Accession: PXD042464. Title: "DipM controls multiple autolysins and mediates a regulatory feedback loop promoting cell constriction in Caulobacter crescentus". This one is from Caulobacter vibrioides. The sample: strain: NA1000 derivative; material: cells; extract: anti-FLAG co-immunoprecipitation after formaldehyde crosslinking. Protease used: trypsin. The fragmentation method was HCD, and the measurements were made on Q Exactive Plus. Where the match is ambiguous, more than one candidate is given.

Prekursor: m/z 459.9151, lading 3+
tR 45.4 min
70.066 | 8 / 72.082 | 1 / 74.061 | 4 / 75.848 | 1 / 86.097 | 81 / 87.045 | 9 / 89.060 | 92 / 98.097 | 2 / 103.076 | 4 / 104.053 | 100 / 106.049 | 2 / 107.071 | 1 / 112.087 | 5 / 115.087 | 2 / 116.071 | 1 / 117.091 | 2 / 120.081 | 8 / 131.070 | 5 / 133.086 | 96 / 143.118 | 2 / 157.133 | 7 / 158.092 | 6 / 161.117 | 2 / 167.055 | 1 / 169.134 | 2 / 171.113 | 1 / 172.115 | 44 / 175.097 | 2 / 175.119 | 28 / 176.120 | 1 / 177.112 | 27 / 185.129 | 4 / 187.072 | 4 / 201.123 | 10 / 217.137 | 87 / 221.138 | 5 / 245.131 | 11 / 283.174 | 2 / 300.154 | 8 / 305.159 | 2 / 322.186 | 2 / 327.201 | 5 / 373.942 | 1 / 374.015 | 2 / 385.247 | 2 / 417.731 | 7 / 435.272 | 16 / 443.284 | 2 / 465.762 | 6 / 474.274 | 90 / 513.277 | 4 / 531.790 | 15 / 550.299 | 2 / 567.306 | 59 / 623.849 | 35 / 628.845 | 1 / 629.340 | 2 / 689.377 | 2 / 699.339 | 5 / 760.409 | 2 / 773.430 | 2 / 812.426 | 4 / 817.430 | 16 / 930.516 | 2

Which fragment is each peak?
{"y1 +R": 175.119, "y2 +F": 322.186, "y3 +L": 435.272, "y4 +D": 550.299, "y7(2+) +GAR": 417.731, "y8(2+) +I": 474.274, "y9(2+) +D": 531.790, "y10(2+) +A": 567.306, "y11(2+) +L": 623.849, "b2 +ML": 245.131, "y1-NH3": 158.092, "y2-NH3": 305.159, "y5-NH3": 689.377, "y6-NH3": 760.409, "y7-NH3": 817.430, "y8-NH3": 930.516, "y8-NH3(2+)": 465.762, "a2": 217.137, "int(IG-CO)": 143.118, "int(LA-CO)": 157.133, "int(IG)": 171.113, "int(LA)": 185.129, "int(AD)": 187.072, "int(LAD)": 300.154, "imm(L/I)": 86.097, "imm(M)": 104.053, "imm(R-NH3)": 112.087, "imm(F)": 120.081}

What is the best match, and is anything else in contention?
MLADIGARDLFR (99%)

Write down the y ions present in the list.
y1, y2, y3, y4, y7, y8, y9, y10 and y11.

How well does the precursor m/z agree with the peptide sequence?
Using the theoretical m/z of 459.9151, one obtains an error of 0.0 ppm.

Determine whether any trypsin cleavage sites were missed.
n = 1; after R8.